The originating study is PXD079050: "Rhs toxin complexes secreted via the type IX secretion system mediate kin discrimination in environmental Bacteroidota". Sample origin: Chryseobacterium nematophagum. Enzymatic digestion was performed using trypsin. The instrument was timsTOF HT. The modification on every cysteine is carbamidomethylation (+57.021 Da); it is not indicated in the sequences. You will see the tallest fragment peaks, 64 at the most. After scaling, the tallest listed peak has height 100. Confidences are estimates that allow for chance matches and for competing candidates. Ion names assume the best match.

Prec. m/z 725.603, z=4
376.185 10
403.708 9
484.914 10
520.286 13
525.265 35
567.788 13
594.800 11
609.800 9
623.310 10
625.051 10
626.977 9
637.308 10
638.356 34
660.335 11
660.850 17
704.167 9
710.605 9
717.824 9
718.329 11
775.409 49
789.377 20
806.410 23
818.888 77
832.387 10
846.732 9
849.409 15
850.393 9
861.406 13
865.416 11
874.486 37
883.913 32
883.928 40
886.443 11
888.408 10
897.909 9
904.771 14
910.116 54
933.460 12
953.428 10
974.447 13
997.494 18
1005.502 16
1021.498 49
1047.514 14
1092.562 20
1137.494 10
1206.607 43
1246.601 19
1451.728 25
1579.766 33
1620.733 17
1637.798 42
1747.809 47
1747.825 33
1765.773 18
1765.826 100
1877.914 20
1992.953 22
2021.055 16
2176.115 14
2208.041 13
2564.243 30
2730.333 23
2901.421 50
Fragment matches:
y4+	525.27
y5+ +L	638.36
y6+ +H	775.41
y7+ +V	874.49
y8+ +M	1005.50
y9+ +S	1092.56
y10+ +N	1206.61
y11++ +L	660.34
y13+ +EM	1579.77
y14++ +G	818.89
y15+ +E	1765.83
y16+++ +L	626.98
y17+ +N	1992.95
y18++ +T	1047.51
y19+ +N	2208.04
y22+ +DKI	2564.24
y24+++ +AY	933.46
b7+	806.41
b7++	403.71
b9+ +TN	1021.50
b10++ +L	567.79
b22+++	846.73
y10-H2O++	594.80
y15-H2O+	1747.81
b7-NH3+	789.38
b11-NH3+	1246.60
b11-H2O++	623.31
Ranked matches:
1. TAYDKINTNLEGEMLNSMVHLYQSK (confidence 0.99)
Formula: C125H199N33O42S2
Explained intensity: 54%
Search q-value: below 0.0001